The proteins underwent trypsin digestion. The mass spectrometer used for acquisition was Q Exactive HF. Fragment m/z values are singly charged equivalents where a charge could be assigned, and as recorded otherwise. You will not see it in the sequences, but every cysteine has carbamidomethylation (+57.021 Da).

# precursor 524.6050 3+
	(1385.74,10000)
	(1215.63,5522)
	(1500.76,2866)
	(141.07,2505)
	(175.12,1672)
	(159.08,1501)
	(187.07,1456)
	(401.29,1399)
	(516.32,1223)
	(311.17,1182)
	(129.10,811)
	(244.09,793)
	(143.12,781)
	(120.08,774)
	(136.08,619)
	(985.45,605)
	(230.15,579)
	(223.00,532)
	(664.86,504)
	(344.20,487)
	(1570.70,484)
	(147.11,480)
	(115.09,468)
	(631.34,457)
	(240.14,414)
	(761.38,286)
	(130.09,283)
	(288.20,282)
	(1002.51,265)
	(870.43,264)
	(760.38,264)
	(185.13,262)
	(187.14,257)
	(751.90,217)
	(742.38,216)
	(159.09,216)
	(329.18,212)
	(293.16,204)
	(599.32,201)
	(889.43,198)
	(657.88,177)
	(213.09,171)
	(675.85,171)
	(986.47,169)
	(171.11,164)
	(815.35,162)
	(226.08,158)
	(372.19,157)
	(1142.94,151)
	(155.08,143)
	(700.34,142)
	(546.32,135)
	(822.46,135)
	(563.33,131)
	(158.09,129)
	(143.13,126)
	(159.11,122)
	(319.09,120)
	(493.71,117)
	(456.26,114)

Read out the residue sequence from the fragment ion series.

In neutral form, the 3+ precursor at m/z 524.6050 has a mass of 1570.793 Da.

y ions read from the C-terminal end; the starting point is water plus a proton (19.018):
y1 175.12: +156.10 = R
y2 288.20: +113.08 = L/I
y3 401.29: +113.09 = L/I
y4 516.32: +115.03 = D
y5 631.34: +115.02 = D
y6 760.38: +129.04 = E
y7 889.43: +129.05 = E
y8 1002.51: +113.08 = L/I
y10 1215.63: +213.12 = tentatively G + R, or N + V, order unknown
y12 1385.74: +170.11 = tentatively A + V, or G + L/I, order unknown
y13 1500.76: +115.02 = D
Remainder from the last y ion to MH+: 71.04 = A

b series, read from the N-terminus, starting from a proton (1.007):
b 187.07: +186.06 = tentatively W, or A + D, or E + G, order unknown
b 244.09: +57.02 = G

b 244.09 plus y 1215.63 differs from the neutral mass plus two protons by 113.09 = L/I

Sequence with mass gaps: ADGL<213.12>LEEDDLLR. Mass does not tell L from I, so L stands for either.

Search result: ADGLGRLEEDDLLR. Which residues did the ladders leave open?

213.12 = GR (calculated 213.123)
Whole peptide: calculated 1570.795 Da, measured 1570.793.

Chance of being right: 99%
Assignments: int(GL-CO) = 143.12, y1-NH3 = 158.09, a2 = 159.08, int(GL) = 171.11, y1 = 175.12, b2 = 187.07, b3-H2O = 226.08, b3 = 244.09, y2 = 288.20, y3 = 401.29, int(GRLE) = 456.26, y4 = 516.32, y5 = 631.34, y11(2+) = 664.86, y6 = 760.38, y7 = 889.43, y8 = 1002.51, y10 = 1215.63, y12 = 1385.74, y13 = 1500.76